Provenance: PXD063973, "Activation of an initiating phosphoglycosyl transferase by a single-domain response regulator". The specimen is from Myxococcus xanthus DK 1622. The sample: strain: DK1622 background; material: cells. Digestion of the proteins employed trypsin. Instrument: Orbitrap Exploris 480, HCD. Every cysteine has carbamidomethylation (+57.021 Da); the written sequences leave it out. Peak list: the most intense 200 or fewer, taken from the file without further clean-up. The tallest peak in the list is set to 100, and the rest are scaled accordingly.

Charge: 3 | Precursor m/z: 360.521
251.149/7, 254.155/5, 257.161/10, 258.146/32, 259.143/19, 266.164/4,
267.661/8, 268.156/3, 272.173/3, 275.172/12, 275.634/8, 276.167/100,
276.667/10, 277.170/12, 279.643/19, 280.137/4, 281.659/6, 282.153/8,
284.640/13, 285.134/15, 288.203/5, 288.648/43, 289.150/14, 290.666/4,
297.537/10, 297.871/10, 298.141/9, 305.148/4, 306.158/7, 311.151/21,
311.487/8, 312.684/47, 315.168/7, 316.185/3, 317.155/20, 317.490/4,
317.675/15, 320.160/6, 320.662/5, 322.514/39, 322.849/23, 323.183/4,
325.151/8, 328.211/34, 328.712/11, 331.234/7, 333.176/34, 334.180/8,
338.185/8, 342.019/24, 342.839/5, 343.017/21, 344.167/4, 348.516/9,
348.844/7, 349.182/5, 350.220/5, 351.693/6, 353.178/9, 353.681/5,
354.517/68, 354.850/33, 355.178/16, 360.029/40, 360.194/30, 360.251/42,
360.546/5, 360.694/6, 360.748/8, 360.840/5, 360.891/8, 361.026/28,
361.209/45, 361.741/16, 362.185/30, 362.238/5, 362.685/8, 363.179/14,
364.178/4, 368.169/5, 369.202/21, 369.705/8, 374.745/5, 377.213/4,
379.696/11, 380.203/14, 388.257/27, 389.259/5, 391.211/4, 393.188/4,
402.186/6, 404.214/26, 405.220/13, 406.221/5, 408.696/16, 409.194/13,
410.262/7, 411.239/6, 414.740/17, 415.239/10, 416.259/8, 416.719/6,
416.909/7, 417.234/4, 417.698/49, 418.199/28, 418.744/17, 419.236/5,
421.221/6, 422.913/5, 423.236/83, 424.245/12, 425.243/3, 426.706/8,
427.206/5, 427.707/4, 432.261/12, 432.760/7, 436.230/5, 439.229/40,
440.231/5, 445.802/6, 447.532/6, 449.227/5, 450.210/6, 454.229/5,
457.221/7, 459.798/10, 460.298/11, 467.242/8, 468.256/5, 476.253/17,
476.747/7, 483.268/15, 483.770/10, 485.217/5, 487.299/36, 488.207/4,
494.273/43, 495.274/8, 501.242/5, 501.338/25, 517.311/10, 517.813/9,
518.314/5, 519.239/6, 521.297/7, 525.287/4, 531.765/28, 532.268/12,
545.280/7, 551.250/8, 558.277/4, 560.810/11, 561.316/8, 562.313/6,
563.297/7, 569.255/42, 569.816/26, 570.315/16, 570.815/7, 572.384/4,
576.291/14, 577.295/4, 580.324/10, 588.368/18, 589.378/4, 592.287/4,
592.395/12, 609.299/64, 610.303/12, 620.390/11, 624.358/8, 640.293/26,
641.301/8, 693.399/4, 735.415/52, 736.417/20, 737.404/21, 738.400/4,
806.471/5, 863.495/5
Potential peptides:
* QDVKDAFTR: confident
Formula: C46H74N14O16
Bonds covered: 6 of 8
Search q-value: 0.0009
Protein match: Uncharacterized protein (MXAN_2454, Q1D9J9)
Position in protein: 70-78
Precursor neutral mass: 1078.541 Da
Specificity: one end was not made by the enzyme
Order not fixed by the main ion series: D2-V3, T8-R9
Assignments:
- 276.167: y2
- 423.236: y3
- 354.517: precursor-H2O+++
- 609.299: y5
- 494.273: y4
- 569.255: b5-NH3
- 354.850: precursor-H2O+++ isotope
- 640.293: b6-NH3
- 369.202: y6++
- 737.404: y6
- 259.143: y2-NH3
- 476.253: y8++
- 285.134: b5-NH3++
- 284.640: b5-H2O++
- 610.303: y5 isotope
- 277.170: y2 isotope
- 325.151: b3-H2O
- 495.274: y4 isotope
- 467.242: y8-H2O++
- 369.705: y6++ isotope
- 641.301: b6-NH3 isotope
- 315.168: a3
- 320.160: b6-H2O++
- 454.229: b4-NH3
- 320.662: b6-H2O++ isotope